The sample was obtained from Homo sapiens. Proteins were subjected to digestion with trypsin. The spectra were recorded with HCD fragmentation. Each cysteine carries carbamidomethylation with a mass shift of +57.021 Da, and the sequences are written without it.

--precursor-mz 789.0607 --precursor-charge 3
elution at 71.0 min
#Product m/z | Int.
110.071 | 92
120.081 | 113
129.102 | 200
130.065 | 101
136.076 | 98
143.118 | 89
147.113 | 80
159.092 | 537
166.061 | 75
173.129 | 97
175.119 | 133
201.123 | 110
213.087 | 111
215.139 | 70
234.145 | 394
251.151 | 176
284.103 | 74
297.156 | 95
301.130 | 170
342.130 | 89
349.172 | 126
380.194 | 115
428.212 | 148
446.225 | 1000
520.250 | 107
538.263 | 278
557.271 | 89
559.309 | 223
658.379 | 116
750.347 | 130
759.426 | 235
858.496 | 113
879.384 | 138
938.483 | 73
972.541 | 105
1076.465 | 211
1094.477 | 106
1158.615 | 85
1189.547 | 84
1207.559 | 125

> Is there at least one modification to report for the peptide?
Yes, it carries deamidation on N19.

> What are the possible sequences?
IHESAPDEQSIWNVTVLPN[Deamidated]SK
Reliability: firm, 99%

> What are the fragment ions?
| m/z | ion |
|---|---|
| 110.071 | imm. H |
| 129.102 | y1-H2O+ |
| 147.113 | y1+ |
| 159.092 | imm. W |
| 173.129 | int SI-CO |
| 201.123 | int SI |
| 213.087 | int PD |
| 234.145 | y2+ |
| 251.151 | b2+ |
| 301.130 | int WN |
| 342.130 | int PDE |
| 349.172 | y3+ |
| 380.194 | b3+ |
| 428.212 | y4-H2O+ |
| 446.225 | y4+ |
| 520.250 | b5-H2O+ |
| 538.263 | b5+ |
| 559.309 | y5+ |
| 658.379 | y6+ |
| 750.347 | b7+ |
| 759.426 | y7+ |
| 858.496 | y8+ |
| 879.384 | b8+ |
| 972.541 | y9+ |
| 1076.465 | b10-H2O+ |
| 1094.477 | b10+ |
| 1158.615 | y10+ |
| 1189.547 | b11-H2O+ |
| 1207.559 | b11+ |